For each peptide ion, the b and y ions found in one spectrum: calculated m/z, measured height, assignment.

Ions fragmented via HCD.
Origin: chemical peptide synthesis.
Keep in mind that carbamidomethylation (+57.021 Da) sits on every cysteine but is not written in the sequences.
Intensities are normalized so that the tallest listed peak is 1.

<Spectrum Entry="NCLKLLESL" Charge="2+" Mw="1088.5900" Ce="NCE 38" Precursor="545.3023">
<x>132.102 219.134 275.081 348.177 388.165 516.260 629.344 702.440 742.428 815.524 871.471</x>
<ab>0.990 1.000 0.900 0.040 0.530 0.070 0.340 0.140 0.100 0.080 0.040</ab>
<assignment>"y1" "y2" "b2" "y3" "b3" "b4" "b5" "y6" "b6" "y7" "b7"</assignment>
</Spectrum>

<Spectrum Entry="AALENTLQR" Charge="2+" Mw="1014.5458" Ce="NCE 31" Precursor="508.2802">
<x>143.081 175.119 256.166 303.178 385.208 416.262 437.243 472.762 517.309 631.352 760.395 873.479 944.516</x>
<ab>0.260 0.260 0.240 0.150 0.060 0.170 0.240 0.040 0.210 0.950 1.000 0.480 0.090</ab>
<assignment>"b2" "y1" "b3" "y2" "b4" "y3" "y7^2" "y8^2" "y4" "y5" "y6" "y7" "y8"</assignment>
</Spectrum>

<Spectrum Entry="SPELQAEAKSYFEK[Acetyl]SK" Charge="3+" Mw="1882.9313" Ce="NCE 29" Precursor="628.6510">
<x>147.113 185.092 234.145 314.135 404.250 427.219 521.264 529.779 533.293 555.277 565.298 626.314 629.819 665.338 680.361 729.367 755.357 785.909 826.394 843.425 850.430 898.957 930.457 1058.552 1129.589 1329.668</x>
<ab>0.237 0.513 0.225 0.687 0.200 0.200 0.038 0.213 0.213 0.062 0.325 0.062 0.050 0.575 0.438 0.650 0.062 0.900 0.062 0.300 1.000 0.175 0.800 0.200 0.125 0.113</ab>
<assignment>"y1" "b2" "y2" "b3" "y3" "b4" "b10^2" "y8^2" "y4" "b5" "y9^2" "b6" "y10^2" "y11^2" "y5" "y12^2" "b7" "y13^2" "b8" "y6" "y14^2" "y15^2" "y7" "y8" "y9" "y11"</assignment>
</Spectrum>

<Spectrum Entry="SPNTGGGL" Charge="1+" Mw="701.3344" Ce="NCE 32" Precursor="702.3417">
<x>132.102 185.092 189.123 246.145 299.135 303.166 400.183 404.214 457.204 514.226 518.257 571.247 615.310</x>
<ab>0.110 0.660 0.130 0.150 0.420 0.200 1.000 0.540 0.350 0.220 0.140 0.250 0.630</ab>
<assignment>"y1" "b2" "y2" "y3" "b3" "y4" "b4" "y5" "b5" "b6" "y6" "b7" "y7"</assignment>
</Spectrum>

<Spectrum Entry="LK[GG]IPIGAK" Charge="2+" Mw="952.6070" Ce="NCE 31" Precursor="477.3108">
<x>147.113 218.150 275.171 356.229 388.255 420.769 469.313 485.308 566.366 598.392 679.450 736.472 807.509 840.530</x>
<ab>0.130 0.050 0.260 0.270 0.060 0.110 0.190 1.000 0.030 0.810 0.020 0.030 0.020 0.140</ab>
<assignment>"y1" "y2" "y3" "b2" "y4" "y7^2" "b3" "y5" "b4" "y6" "b5" "b6" "b7" "y7"</assignment>
</Spectrum>

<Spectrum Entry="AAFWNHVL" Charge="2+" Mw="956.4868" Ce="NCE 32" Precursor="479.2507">
<x>132.102 143.081 231.170 290.150 334.679 368.229 408.214 482.272 668.352 727.331 815.420 886.457</x>
<ab>0.380 0.740 0.140 0.120 0.070 0.840 0.270 0.830 1.000 0.090 0.450 0.100</ab>
<assignment>"y1" "b2" "y2" "b3" "y5^2" "y3" "y6^2" "y4" "y5" "b6" "y6" "y7"</assignment>
</Spectrum>

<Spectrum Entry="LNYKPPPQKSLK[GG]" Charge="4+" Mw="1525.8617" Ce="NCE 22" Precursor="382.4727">
<x>228.134 260.150 261.156 295.187 308.676 336.866 357.203 374.240 379.564 391.198 407.743 422.912 433.919 456.269 461.272 471.933 504.795 519.293 568.843 577.322 589.367 616.345 650.375 717.425 814.478 911.531 1008.584</x>
<ab>0.350 0.030 0.170 0.010 0.080 0.050 0.140 0.040 0.030 0.050 0.570 0.010 0.460 0.330 0.050 0.440 1.000 0.030 0.160 0.040 0.060 0.140 0.430 0.060 0.090 0.030 0.020</ab>
<assignment>"b2" "b4^2" "y1" "y4^2" "b5^2" "y8^3" "b6^2" "y2" "y9^3" "b3" "y6^2" "b11^3" "y10^3" "y7^2" "y3" "y11^3" "y8^2" "b4" "y9^2" "b10^2" "y4" "b5" "y10^2" "y5" "y6" "y7" "y8"</assignment>
</Spectrum>

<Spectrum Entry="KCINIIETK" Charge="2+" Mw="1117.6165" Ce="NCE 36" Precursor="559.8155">
<x>147.113 248.160 289.133 377.203 402.217 490.287 516.260 603.371 629.344 717.414 742.428 830.498 871.471 972.518 990.529</x>
<ab>0.462 1.000 0.215 0.292 0.108 0.400 0.139 0.154 0.554 0.323 0.154 0.385 0.123 0.062 0.415</ab>
<assignment>"y1" "y2" "b2" "y3" "b3" "y4" "b4" "y5" "b5" "y6" "b6" "y7" "b7" "b8" "y8"</assignment>
</Spectrum>

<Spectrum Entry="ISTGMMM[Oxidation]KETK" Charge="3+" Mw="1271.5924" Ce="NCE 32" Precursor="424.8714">
<x>147.113 201.123 248.160 326.670 359.193 377.203 392.191 457.711 486.222 513.227 536.745 580.261 652.333 783.374 914.414 971.436</x>
<ab>0.580 0.350 1.000 0.020 0.240 0.220 0.190 0.260 0.670 0.020 0.510 0.450 0.370 0.610 0.140 0.480</ab>
<assignment>"y1" "b2" "y2" "y5^2" "b4" "y3" "y6^2" "y7^2" "y8^2" "b9^2" "y9^2" "y10^2" "y5" "y6" "y7" "y8"</assignment>
</Spectrum>

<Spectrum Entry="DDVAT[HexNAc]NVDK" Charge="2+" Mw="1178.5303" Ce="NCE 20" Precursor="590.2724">
<x>147.113 231.061 262.140 330.130 401.167 475.251 779.378 850.415 949.484</x>
<ab>0.040 0.610 0.100 0.790 0.270 0.260 0.310 1.000 0.300</ab>
<assignment>"y1" "b2" "y2" "b3" "b4" "y4" "y5" "y6" "y7"</assignment>
</Spectrum>

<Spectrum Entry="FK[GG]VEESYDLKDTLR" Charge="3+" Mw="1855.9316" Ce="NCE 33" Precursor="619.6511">
<x>175.119 288.203 316.690 373.232 389.251 390.214 430.745 489.282 504.278 512.277 555.793 618.325 620.314 632.373 684.836 734.370 745.457 747.367 834.399 855.439 860.484 1023.547 1110.579 1112.490 1239.622 1368.664</x>
<ab>0.230 0.060 0.170 0.340 0.460 0.190 0.110 0.190 0.940 0.070 0.320 0.050 0.600 0.720 0.620 1.000 0.380 0.110 0.140 0.060 0.550 0.230 0.330 0.080 0.250 0.140</ab>
<assignment>"y1" "y2" "y5^2" "y6^2" "y3" "b2" "y7^2" "b3" "y4" "y8^2" "y9^2" "b4" "y10^2" "y5" "y11^2" "y12^2" "y6" "b5" "b6" "y13^2" "y7" "y8" "y9" "b8" "y10" "y11"</assignment>
</Spectrum>

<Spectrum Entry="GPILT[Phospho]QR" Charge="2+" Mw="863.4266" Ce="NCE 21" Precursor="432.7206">
<x>155.081 175.119 268.166 303.178 355.683 381.250 404.210 484.192 562.264 597.276 710.360</x>
<ab>0.800 0.100 0.610 0.250 0.110 0.190 0.340 0.390 0.010 1.000 0.670</ab>
<assignment>"b2" "y1" "b3" "y2" "y5^2" "b4" "y6^2" "y3" "b5" "y4" "y5"</assignment>
</Spectrum>